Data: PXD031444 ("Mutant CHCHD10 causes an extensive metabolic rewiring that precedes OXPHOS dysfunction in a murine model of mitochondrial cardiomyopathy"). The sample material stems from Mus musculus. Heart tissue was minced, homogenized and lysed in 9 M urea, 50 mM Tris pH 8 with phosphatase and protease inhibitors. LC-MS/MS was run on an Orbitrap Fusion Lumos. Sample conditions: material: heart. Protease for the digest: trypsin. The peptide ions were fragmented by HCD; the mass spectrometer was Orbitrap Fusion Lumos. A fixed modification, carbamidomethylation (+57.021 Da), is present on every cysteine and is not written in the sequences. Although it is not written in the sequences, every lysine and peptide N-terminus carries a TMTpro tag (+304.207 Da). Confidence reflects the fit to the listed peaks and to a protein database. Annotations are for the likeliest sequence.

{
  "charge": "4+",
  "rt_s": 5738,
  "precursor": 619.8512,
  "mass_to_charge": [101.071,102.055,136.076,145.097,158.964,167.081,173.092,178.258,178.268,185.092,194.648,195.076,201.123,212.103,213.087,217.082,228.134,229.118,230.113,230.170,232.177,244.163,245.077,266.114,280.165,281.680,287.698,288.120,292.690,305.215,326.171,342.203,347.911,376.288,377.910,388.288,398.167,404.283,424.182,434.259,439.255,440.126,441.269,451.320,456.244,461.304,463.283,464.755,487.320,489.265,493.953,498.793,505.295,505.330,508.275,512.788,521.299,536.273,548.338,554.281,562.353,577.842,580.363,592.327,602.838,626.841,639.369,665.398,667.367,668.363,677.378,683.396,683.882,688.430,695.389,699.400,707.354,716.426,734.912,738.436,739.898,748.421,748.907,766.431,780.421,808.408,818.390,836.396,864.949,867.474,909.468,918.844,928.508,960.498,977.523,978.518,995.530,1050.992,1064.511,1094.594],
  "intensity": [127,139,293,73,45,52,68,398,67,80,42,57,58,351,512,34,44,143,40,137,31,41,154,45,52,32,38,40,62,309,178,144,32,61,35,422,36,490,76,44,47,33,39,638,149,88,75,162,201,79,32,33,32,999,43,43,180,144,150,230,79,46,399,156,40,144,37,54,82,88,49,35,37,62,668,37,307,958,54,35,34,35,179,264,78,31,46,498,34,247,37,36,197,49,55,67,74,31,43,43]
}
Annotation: b2 (505.330) | b4 (716.426) | y3 (695.389) | y1 (451.320) | int. PD (213.087) | b1 (404.283) | y2 (580.363) | int. PN (212.103) | cleaved tag (305.215) | y4 (766.431) | y5 (867.474) | int. PDLLD (554.281) | b2-H2O (487.320) | b6 (928.508) | int. PDL (326.171) | int. DE (245.077) | int. DLVQ (456.244) | int. DLL (342.203) | int. DL (229.118) | imm. E (102.055) | imm. Q (101.071) | int. PDLLDL (667.367) | int. PD-CO (185.092) | y6-H2O^2 (489.265) | y2-H2O (562.353) | int. PNPD (424.182) | y6 (995.530) | int. TA-CO (145.097) | int. TA (173.092) | y6-H2O iso1 (978.518) | a4 (688.430) | a1 (376.288) | int. DL-CO (201.123) | y6-H2O (977.523) | y3-H2O (677.378) | int. PDLL (439.255) | int. VQ (228.134) | y7 (1094.594) | int. QT (230.113) | int. TAD (288.120) | int. LDLV (441.269) | b4-NH3 (699.400) | y4-H2O (748.421) | int. DE-CO (217.082) | y2-H2O^2 (281.680)
Rank 1: VTPNPDLLDLVQTADEK, probability 99%
PTMs: only the fixed ones
Monoisotopic mass: 2475.3718 Da
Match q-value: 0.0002
Protein: Synaptopodin (Synpo, Q8CC35)
Location: 620-636
Organism: Mus musculus
Measured neutral mass: 2475.376 Da